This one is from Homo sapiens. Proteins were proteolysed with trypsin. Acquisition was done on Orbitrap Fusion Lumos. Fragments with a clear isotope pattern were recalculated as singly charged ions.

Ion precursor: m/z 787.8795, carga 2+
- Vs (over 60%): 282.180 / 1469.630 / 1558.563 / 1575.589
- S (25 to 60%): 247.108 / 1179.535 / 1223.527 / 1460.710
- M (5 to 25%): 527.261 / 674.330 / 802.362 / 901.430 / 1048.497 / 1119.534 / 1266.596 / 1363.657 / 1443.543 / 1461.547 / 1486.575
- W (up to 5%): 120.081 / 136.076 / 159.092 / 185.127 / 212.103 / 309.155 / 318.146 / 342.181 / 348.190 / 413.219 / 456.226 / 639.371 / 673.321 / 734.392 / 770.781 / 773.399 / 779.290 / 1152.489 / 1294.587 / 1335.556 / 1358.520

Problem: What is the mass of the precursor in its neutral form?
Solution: That works out to 1573.744 Da: (m/z − 1.00728) × 2.

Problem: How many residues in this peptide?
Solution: Residue count: 14.

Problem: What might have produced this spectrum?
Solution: GGPPFAFVEFEDPR(+10), probability 0.99

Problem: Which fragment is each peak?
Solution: 120.08 Imm-F, 185.13 y1, 212.10 b3, 282.18 y2, 309.16 b4, 342.18 internal-PPF, 413.22 internal-PPFA, 456.23 b5, 527.26 b6, 673.32 y5, 674.33 b7, 773.40 b8, 802.36 y6, 901.43 y7, 1048.50 y8, 1119.53 y9, 1266.60 y10, 1363.66 y11, 1460.71 y12

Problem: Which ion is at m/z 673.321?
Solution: Ion y5 is the peak at m/z 673.321: the last 5 residues (FEDPR), charge 1+.

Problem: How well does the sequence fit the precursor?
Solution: Theoretical m/z = 787.8793, thus error = +0.2 ppm.

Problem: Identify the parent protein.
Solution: Serine/arginine-rich splicing factor 1 (SRSF1, Q07955), residues 52 to 65.